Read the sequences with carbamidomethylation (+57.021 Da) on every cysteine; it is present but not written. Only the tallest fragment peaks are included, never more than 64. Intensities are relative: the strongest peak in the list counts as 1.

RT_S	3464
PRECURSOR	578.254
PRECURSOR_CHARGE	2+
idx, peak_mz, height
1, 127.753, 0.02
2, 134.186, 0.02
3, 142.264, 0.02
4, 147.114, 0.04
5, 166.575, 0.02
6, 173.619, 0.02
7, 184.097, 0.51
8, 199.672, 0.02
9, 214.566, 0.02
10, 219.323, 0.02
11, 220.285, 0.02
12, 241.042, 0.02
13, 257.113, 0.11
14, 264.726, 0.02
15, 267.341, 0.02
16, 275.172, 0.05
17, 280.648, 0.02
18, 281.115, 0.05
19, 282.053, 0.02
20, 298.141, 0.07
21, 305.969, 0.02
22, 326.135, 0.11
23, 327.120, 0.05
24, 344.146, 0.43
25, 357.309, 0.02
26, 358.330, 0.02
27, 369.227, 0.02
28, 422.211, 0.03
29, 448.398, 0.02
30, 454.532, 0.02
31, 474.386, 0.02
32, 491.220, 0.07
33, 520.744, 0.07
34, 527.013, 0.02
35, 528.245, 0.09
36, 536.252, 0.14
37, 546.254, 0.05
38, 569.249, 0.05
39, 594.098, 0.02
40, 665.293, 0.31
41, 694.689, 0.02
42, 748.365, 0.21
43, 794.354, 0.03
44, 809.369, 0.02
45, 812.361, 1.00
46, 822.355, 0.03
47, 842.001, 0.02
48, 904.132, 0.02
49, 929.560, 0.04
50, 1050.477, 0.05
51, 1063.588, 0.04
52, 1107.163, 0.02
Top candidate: DK[+100.0160]FENM[+15.9949]GAK [0.99]
Modified residues: succinylation on K2 and oxidation on M6 | Calculated monoisotopic mass: 1154.4914 Da | Protein: Heat shock protein 60, mitochondrial (HSP60, P19882) | Taxon: Saccharomyces cerevisiae | Observed mass: 1154.493 Da
Fragment matches:
  147.114 y1+
  275.172 y3+
  326.135 b2-H2O+
  327.120 b2-NH3+
  344.146 b2+
  422.211 y4+
  491.220 b3+
  520.744 y8++
  536.252 y5+
  546.254 precursor-CH4SO++
  569.249 precursor-H2O++
  665.293 y6+
  748.365 y7-CH4SO+
  794.354 y7-H2O+
  812.361 y7+

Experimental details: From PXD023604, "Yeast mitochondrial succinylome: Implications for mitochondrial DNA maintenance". The sample was taken from Saccharomyces cerevisiae. The sample: material: mitochondria (mitoplasts); genotype: wild type; extract: anti-succinyllysine enrichment. The proteins underwent trypsin digestion. Instrument = LTQ Orbitrap Elite; fragmentation = HCD.